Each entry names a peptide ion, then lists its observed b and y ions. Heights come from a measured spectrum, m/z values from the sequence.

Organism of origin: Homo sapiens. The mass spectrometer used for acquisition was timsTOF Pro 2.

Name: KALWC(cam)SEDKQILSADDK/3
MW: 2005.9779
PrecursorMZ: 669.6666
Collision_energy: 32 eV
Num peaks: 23
262.140 314 y_2
448.204 633 y_4
499.303 474 b_4
509.282 685 y_9^2+
535.236 540 y_5
559.769 330 b_9^2+
566.796 448 y_10^2+
623.798 566 b_10^2+
648.320 355 y_6
680.340 463 b_11^2+
736.882 685 b_12^2+
746.365 366 b_6
754.849 489 y_13^2+
761.404 577 y_7
815.917 566 b_14^2+
847.888 551 y_14^2+
873.430 999 b_15^2+
875.408 386 b_7
889.463 463 y_8
904.430 438 y_15^2+
930.943 330 b_16^2+
939.949 613 y_16^2+
990.435 448 b_8

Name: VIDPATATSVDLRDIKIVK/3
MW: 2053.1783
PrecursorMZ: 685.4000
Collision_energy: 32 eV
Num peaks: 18
213.160 191 b_2
328.187 448 b_3
359.265 259 y_3
492.832 206 y_8^2+
496.277 206 b_5
597.324 217 b_6
600.444 193 y_5
643.396 208 y_11^2+
668.361 146 b_7
693.919 260 y_12^2+
729.438 169 y_13^2+
779.962 249 y_14^2+
815.480 276 y_15^2+
864.007 999 y_16^2+
921.520 883 y_17^2+
978.062 259 y_18^2+
984.656 214 y_8
1099.683 112 y_9

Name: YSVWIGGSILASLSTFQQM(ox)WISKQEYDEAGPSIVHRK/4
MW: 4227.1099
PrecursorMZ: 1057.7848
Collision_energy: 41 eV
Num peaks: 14
251.103 542 b_2
350.171 290 b_3
536.250 999 b_4
649.334 286 b_5
706.356 162 b_6
763.377 495 b_7
850.409 230 b_8
963.493 248 b_9
1145.568 538 y_19^2+
1273.626 192 y_21^2+
1397.684 252 y_23^2+
1441.201 316 y_24^2+
1497.743 440 y_25^2+
1633.319 307 y_28^2+

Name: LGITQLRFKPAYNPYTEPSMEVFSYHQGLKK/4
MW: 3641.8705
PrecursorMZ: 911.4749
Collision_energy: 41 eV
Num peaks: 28
445.313 153 y_4
554.301 770 y_9^2+
573.372 560 y_5
603.835 910 y_10^2+
613.374 617 b_11^2+
694.906 789 b_12^2+
710.431 305 y_6
751.928 999 b_13^2+
777.393 57 y_13^2+
782.488 274 b_7
825.919 121 y_14^2+
873.494 414 y_7
881.986 407 b_15^2+
929.557 369 b_8
940.964 719 y_16^2+
960.526 312 y_8
997.031 643 b_17^2+
1045.557 490 b_18^2+
1057.652 426 b_9
1071.022 916 y_18^2+
1089.073 274 b_19^2+
1107.595 280 y_9
1128.044 662 y_19^2+
1206.663 350 y_10
1219.115 318 b_21^2+
1293.620 280 y_22^2+
1385.699 369 b_24^2+
1629.824 738 y_27^2+

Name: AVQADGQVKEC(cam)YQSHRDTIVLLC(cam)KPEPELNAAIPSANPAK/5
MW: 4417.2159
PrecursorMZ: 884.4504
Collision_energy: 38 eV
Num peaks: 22
218.150 258 y_2
299.171 203 b_3
315.203 345 y_3
342.687 342 y_7^2+
370.208 245 b_4
399.229 260 y_8^2+
527.288 229 y_11^2+
587.315 203 y_6
648.351 242 y_13^2+
684.367 999 y_7
797.452 152 y_8
851.386 273 b_15^2+
868.489 494 y_9
929.437 33 b_16^2+
939.526 445 y_10
1010.530 190 y_19^2+
1026.521 201 b_10
1053.569 157 y_11
1143.550 206 b_20^2+
1166.653 113 y_12
1200.092 160 b_21^2+
1477.674 139 b_13

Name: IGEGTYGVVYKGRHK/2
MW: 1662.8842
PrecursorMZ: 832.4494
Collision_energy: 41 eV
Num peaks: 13
497.294 990 y_4
621.288 749 b_6
625.389 723 y_5
678.309 465 b_7
777.378 792 b_8
788.453 723 y_6
876.446 732 b_9
887.521 999 y_7
986.589 792 y_8
1043.611 723 y_9
1206.674 293 y_10
1307.722 413 y_11
1380.727 534 b_13

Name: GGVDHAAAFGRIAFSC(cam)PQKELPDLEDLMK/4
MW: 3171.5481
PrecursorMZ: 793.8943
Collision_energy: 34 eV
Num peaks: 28
278.153 473 y_2
329.146 605 b_4
391.237 468 y_3
466.204 436 b_5
480.739 384 y_8^2+
506.264 458 y_4
520.257 558 b_11^2+
537.242 452 b_6
608.279 394 b_7
665.850 347 y_11^2+
679.316 47 b_8
685.852 704 b_14^2+
729.368 999 b_15^2+
729.879 494 y_12^2+
748.391 479 y_6
778.405 599 y_13^2+
809.383 479 b_16^2+
826.384 410 b_9
883.406 58 b_10
921.939 605 b_18^2+
960.471 468 y_8
1067.532 436 y_18^2+
1073.555 268 y_9
1107.050 579 b_21^2+
1152.591 95 b_12
1202.597 505 y_10
1330.692 110 y_11
1391.666 484 b_26^2+

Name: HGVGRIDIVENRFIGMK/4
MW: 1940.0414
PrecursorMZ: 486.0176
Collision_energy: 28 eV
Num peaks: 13
254.143 860 b_5^2+
294.156 999 b_3
368.198 830 b_7^2+
424.741 407 b_8^2+
433.239 653 y_7^2+
507.279 592 b_5
538.796 661 b_10^2+
595.327 85 y_5
603.837 815 y_10^2+
661.350 453 y_11^2+
735.390 876 b_7
832.455 692 b_15^2+
994.514 553 y_8

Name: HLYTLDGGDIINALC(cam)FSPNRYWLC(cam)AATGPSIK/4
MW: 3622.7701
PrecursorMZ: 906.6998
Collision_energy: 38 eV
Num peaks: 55
251.150 205 b_2
347.229 247 y_3
372.716 205 y_8^2+
400.701 243 b_7^2+
414.214 153 b_3
429.211 232 b_8^2+
452.731 238 y_9^2+
486.725 129 b_9^2+
501.303 222 y_5
509.273 270 y_10^2+
515.261 220 b_4
543.267 431 b_10^2+
599.809 300 b_11^2+
602.313 83 y_11^2+
602.351 263 y_6
628.345 267 b_5
656.830 483 b_12^2+
673.388 224 y_7
692.349 974 b_13^2+
743.372 419 b_6
744.425 122 y_8
748.891 114 b_14^2+
761.895 131 y_13^2+
800.394 120 b_7
818.917 270 y_14^2+
828.906 265 b_15^2+
857.415 292 b_8
867.443 508 y_15^2+
902.440 340 b_16^2+
904.456 216 y_9
910.959 435 y_16^2+
945.956 278 b_17^2+
972.442 999 b_9
984.493 415 y_17^2+
1017.540 145 y_10
1051.504 180 b_19^2+
1064.509 491 y_18^2+
1085.526 357 b_10
1121.051 715 y_19^2+
1129.555 222 b_20^2+
1156.569 193 y_20^2+
1198.610 240 b_11
1203.619 110 y_11
1211.086 151 b_21^2+
1213.591 377 y_21^2+
1270.133 60 y_22^2+
1304.126 126 b_22^2+
1312.653 122 b_12
1326.675 104 y_23^2+
1360.668 352 b_23^2+
1383.690 162 b_13
1412.699 257 y_25^2+
1440.683 276 b_24^2+
1441.210 168 y_26^2+
1496.774 91 b_14

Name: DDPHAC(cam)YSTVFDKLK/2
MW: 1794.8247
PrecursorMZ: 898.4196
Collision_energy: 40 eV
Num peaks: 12
388.292 999 y_3
465.173 875 b_4
503.319 471 y_4
536.210 801 b_5
650.387 553 y_5
696.241 669 b_6
859.304 471 b_7
937.535 83 y_8
1100.599 421 y_9
1260.629 471 y_10
1331.666 91 y_11
1408.547 429 b_12

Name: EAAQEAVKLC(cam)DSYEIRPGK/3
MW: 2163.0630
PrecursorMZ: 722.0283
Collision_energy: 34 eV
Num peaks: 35
201.087 347 b_2
272.124 319 b_3
285.690 154 y_5^2+
301.187 315 y_3
400.183 734 b_4
457.288 534 y_4
475.259 380 y_8^2+
529.225 587 b_5
532.772 132 y_9^2+
570.372 838 y_5
600.262 190 b_6
608.287 490 b_11^2+
612.788 301 y_10^2+
651.803 433 b_12^2+
669.330 709 y_11^2+
699.331 261 b_7
699.415 719 y_6
733.335 211 b_13^2+
733.377 702 y_12^2+
782.911 691 y_13^2+
797.856 480 b_14^2+
818.430 408 y_14^2+
862.478 229 y_7
882.951 999 y_15^2+
932.449 244 b_16^2+
940.510 236 b_9
946.980 845 y_16^2+
949.510 261 y_8
982.499 304 y_17^2+
1009.486 261 b_18^2+
1018.018 333 y_18^2+
1064.537 311 y_9
1224.568 47 y_10
1337.652 236 y_11
1594.705 279 b_14

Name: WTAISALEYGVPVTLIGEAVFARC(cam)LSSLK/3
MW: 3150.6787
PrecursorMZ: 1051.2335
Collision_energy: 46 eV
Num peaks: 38
288.134 448 b_2
347.229 208 y_3
354.191 219 y_6^2+
359.171 999 b_3
434.261 206 y_4
472.255 431 b_4
541.295 90 y_9^2+
547.345 133 y_5
559.287 480 b_5
626.348 128 y_11^2+
630.325 734 b_6
707.376 200 y_6
719.380 50 y_13^2+
743.409 383 b_7
775.922 223 y_14^2+
863.477 143 y_7
872.451 374 b_8
882.987 196 y_16^2+
932.522 315 y_17^2+
934.514 114 y_8
981.048 572 y_18^2+
1030.582 168 y_19^2+
1035.515 252 b_9
1059.093 370 y_20^2+
1081.582 118 y_9
1092.536 170 b_10
1140.625 490 y_21^2+
1180.651 95 y_10
1191.604 101 b_11
1205.146 717 y_22^2+
1261.688 372 y_23^2+
1297.207 227 y_24^2+
1340.723 488 y_25^2+
1397.265 114 y_26^2+
1432.783 185 y_27^2+
1437.752 122 y_13
1550.836 67 y_14
1601.857 78 b_15

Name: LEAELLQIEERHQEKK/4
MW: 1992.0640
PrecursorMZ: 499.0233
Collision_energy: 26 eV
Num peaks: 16
243.134 670 b_2
314.171 235 b_3
404.250 357 y_3
443.214 552 b_4
477.759 423 y_7^2+
542.281 584 y_8^2+
556.298 317 b_5
598.823 999 y_9^2+
662.852 349 y_10^2+
662.859 431 b_11^2+
669.368 235 y_5
669.382 388 b_6
719.394 717 y_11^2+
775.936 835 y_12^2+
840.457 960 y_13^2+
1083.554 133 y_8

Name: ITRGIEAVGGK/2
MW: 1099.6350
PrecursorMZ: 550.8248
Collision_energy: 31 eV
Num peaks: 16
204.134 400 y_2
261.156 538 y_3
360.224 226 y_4
371.240 342 b_3
428.262 528 b_4
431.261 206 y_5
541.346 284 b_5
560.304 326 y_6
670.388 451 b_6
673.388 316 y_7
730.409 200 y_8
741.425 532 b_7
840.494 999 b_8
897.515 251 b_9
954.537 261 b_10
987.558 222 y_10